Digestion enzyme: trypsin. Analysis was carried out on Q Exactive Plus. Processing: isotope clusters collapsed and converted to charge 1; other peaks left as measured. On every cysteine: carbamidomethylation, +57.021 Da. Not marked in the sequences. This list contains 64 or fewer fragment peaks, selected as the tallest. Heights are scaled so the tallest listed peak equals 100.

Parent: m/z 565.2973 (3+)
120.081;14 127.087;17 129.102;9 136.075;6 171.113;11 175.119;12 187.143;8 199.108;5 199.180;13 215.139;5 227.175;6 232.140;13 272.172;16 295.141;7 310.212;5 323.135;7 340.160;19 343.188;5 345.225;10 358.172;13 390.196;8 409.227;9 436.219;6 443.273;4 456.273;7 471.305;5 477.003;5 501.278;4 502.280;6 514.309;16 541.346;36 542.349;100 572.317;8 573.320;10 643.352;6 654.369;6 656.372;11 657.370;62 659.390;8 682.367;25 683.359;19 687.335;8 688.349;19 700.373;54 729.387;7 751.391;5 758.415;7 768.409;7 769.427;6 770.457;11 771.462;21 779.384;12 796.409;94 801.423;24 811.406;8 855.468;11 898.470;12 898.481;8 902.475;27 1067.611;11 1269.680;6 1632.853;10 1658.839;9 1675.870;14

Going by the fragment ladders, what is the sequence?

The precursor appears at m/z 565.2973 with charge 3+; its neutral mass is 1692.870 Da.

Starting from water plus a proton (19.018), the y series reads from the C-terminus:
y1 175.119: +156.101 = R
y2 272.172: +97.053 = P
y3 443.273: +171.101 = K(+43.01)
y4 514.309: +71.036 = A
y5 643.352: +129.043 = E
y6 700.373: +57.021 = G
y7 801.423: +101.050 = T
y8 898.470: +97.047 = P
MH+ exceeds the last y ion by 795.41, corresponding to a gap, left open

The b ladder begins at 1.007 (a proton) and is read from the N-terminus:
b2 343.188: +342.181 = a gap that could be R + W
b3 456.273: +113.085 = L/I
b5 682.367: +226.094 = a gap that could be E + P
b6 796.409: +114.042 = N

Partial sequence: <342.181>L<226.094>NPTGEAK[+43.0058]PR. Mass does not tell L from I, so L stands for either.

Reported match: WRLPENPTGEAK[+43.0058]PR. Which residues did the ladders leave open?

- WR: calculated 342.180, observed 342.181
- PE: calculated 226.095, observed 226.094
The whole peptide comes to 1692.870 Da, against 1692.870 measured.

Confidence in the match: high, 90%
Fragment assignments: y1 175.119, y2 272.172, b2 343.188, b6-NH3++ 390.196, y3 443.273, b3 456.273, y4 514.309, y5 643.352, a5 654.369, b5 682.367, y6 700.373, a6 768.409, b6-NH3 779.384, b6 796.409, y7 801.423, y8 898.470